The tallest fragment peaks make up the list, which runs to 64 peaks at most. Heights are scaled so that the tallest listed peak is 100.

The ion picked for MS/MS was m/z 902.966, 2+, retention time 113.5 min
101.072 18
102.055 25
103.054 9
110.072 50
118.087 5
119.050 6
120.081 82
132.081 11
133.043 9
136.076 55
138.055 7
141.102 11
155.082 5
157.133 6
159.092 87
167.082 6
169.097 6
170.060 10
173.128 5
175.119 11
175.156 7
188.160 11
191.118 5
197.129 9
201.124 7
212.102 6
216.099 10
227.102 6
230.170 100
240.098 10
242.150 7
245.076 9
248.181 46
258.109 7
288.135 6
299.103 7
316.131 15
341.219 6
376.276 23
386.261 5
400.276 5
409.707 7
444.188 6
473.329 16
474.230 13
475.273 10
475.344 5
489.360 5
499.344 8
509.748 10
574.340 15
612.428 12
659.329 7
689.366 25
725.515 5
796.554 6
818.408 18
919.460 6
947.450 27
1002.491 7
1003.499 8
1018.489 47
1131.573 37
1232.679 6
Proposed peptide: [TMT6plex]-SSAVDEEALWEQLV
Match probability: 0.99
Modified residues: a TMT 6/10/11-plex tag on the N-terminus
Molecular formula: C77[13C]4H126N17[15N]O28
Explained intensity: 42%
Bonds covered: 8 of 13
Peaks accounted for: immonium Q at 101.072 | immonium E at 102.055 | y1 at 118.087 | immonium W at 159.092 | cleaved tag at 230.170 | y3-H2O at 341.219 | WEQ internal at 444.188 | b3 at 475.273 | b4 at 574.340 | b5 at 689.366 | b6 at 818.408 | a7 at 919.460 | b7 at 947.450 | b8 at 1018.489 | b9 at 1131.573

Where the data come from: The sample is from Bos taurus. BCA protein assay; 35 µg protein reduced (DTT), alkylated (IAA), acetone-precipitated, trypsin-digested; TMT sixplex labelling with pooled internal standard; DDA LC-MS/MS on Q Exactive. Experimental condition: material: serum. enzyme=trypsin. Spectra were acquired on Q Exactive.